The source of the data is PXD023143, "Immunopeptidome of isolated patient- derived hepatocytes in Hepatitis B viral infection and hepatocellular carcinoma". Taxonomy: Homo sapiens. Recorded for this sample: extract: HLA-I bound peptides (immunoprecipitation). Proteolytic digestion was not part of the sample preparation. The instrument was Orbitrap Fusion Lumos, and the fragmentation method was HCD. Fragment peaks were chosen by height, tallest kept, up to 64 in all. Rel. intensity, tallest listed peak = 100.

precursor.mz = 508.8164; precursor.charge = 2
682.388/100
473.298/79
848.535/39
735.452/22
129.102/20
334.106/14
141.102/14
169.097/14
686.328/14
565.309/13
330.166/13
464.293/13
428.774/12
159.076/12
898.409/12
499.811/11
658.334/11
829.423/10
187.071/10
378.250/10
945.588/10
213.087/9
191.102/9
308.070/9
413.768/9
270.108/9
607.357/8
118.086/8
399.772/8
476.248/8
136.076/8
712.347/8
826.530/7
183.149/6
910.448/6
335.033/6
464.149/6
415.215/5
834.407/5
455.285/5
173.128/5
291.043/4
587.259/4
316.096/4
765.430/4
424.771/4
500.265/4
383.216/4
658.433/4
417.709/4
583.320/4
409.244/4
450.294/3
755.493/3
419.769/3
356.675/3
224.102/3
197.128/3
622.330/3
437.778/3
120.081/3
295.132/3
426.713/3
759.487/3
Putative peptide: APLKRFLTA
Confidence: 99%
Molecular formula: C48H81N13O11 | Explained intensity: 37% | Bond coverage: 6 of 8 | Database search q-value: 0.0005 | Taxon: Homo sapiens | Order not shown by the fragments: R5-L7
Fragment ions: 473.298 y8(2+) | 848.535 y7 | 735.452 y6 | 141.102 a2 | 169.097 b2 | 464.293 b8(2+) | 499.811 precursor-H2O(2+) | 945.588 y8 | 191.102 y2 | 413.768 b7(2+) | 607.357 y5 | 826.530 b7 | 455.285 b8-H2O(2+) | 424.771 y7(2+) | 755.493 PLKRFL internal | 197.128 b4-NH3(2+) | 120.081 immonium F
Apparently also in the isolation window: DAM[+15.9949]PRVPDV, charge 2, m/z 508.25; its peaks: 118.086 y1 | 187.071 b2 | 330.166 y3 | 334.106 b3 | 587.259 b5 | 682.388 y6 | 686.328 b6 | 829.423 y7 | 898.409 b8